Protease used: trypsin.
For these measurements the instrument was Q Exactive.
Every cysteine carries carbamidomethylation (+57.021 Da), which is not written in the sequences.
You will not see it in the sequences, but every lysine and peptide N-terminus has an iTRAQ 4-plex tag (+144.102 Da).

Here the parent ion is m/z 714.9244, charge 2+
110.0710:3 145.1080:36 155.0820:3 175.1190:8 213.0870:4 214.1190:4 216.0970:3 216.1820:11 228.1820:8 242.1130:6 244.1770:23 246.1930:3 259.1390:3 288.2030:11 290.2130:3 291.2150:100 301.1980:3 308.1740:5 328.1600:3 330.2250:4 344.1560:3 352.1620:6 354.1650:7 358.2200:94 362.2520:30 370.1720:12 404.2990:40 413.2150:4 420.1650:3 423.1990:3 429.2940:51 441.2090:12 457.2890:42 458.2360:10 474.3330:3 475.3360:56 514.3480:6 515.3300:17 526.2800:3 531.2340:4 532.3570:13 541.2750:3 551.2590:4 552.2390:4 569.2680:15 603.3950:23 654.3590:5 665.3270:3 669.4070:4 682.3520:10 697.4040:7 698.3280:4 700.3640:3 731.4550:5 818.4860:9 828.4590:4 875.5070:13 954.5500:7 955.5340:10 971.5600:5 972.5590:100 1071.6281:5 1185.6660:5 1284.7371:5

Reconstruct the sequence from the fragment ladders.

Given a precursor m/z of 714.9244 and a charge of 2+, the neutral mass equals 1427.834 Da.

y fragments, read from the C-terminus, starting with one water and one proton (19.018):
y1 291.2150: +272.1972 = K(+144.10)
y2 404.2990: +113.0840 = L/I
y3 532.3570: +128.0580 = Q
y4 603.3950: +71.0380 = A
y5 731.4550: +128.0600 = Q
y6 818.4860: +87.0310 = S
y7 875.5070: +57.0210 = G
y8 972.5590: +97.0520 = P
y9 1071.6281: +99.0691 = V
y10 1185.6660: +114.0379 = N
The whole peptide (MH+) lies 243.18 above the last y ion, matching V with the terminal +144.10

The b series is read from the N-terminus and starts from a proton (1.007):
b1 244.1770: +243.1697 = V with the terminal +144.10
b2 358.2200: +114.0430 = N
b3 457.2890: +99.0690 = V

Peptide matched to the spectrum: VNVPGSQAQLK, computed mass 1427.834 Da. The masses do not tell L from I, so that choice is not read from the ladders.

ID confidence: confident
Marked peaks: 145.11 is cleaved tag; 155.08 is int(PG); 214.12 is int(NV); 216.10 is int(SQ); 216.18 is a1; 242.11 is int(PGS); 244.18 is b1; 291.22 is y1; 328.16 is int(QAQ); 330.23 is a2; 344.16 is int(GSQA); 358.22 is b2; 370.17 is int(PGSQ); 404.30 is y2; 429.29 is a3; 441.21 is int(PGSQA); 457.29 is b3; 514.35 is y3-H2O; 515.33 is y3-NH3; 532.36 is y3; 569.27 is int(PGSQAQ); 603.40 is y4; 731.46 is y5; 818.49 is y6; 875.51 is y7; 954.55 is y8-H2O; 955.53 is y8-NH3; 972.56 is y8; 1071.63 is y9; 1185.67 is y10